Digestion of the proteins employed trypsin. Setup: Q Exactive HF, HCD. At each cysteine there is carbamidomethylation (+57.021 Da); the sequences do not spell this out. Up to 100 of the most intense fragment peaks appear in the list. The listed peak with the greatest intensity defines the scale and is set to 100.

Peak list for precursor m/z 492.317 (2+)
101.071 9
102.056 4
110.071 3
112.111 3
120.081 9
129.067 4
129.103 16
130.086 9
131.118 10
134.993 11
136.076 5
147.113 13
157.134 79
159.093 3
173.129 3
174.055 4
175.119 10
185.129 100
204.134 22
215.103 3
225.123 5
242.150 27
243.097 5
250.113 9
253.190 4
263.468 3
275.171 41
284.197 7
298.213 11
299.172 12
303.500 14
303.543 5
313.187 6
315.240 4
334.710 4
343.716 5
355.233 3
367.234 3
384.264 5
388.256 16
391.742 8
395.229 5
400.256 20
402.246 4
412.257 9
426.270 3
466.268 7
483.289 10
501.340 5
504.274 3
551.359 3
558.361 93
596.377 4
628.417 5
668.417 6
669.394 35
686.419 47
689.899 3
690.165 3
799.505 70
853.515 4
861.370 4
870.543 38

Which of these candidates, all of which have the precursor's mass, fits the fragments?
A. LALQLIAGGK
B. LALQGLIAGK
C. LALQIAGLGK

LALQGLIAGK, candidate B. The matched b and y ions number 11 for A, 16 for B and 11 for C.

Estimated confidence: 99%
Labelled peaks: 185.129 is b2, 558.361 is y6, 157.134 is a2, 799.505 is y8, 686.419 is y7, 275.171 is y3, 870.543 is y9, 669.394 is y7-NH3, 242.150 is int LQ, 204.134 is y2, 400.256 is y8++, 129.103 is y1-H2O, 388.256 is y4, 147.113 is y1, 299.172 is int LQG, 298.213 is b3, 483.289 is b5, 412.257 is int LQGL, 101.071 is immonium Q, 130.086 is y1-NH3, 391.742 is y8-NH3++, 284.197 is int GLI, 466.268 is b5-NH3, 313.187 is int ALQ, 501.340 is y5, 343.716 is y7++, 853.515 is y9-NH3, 596.377 is b6, 129.067 is int AG, 355.233 is int GLIA, 426.270 is b4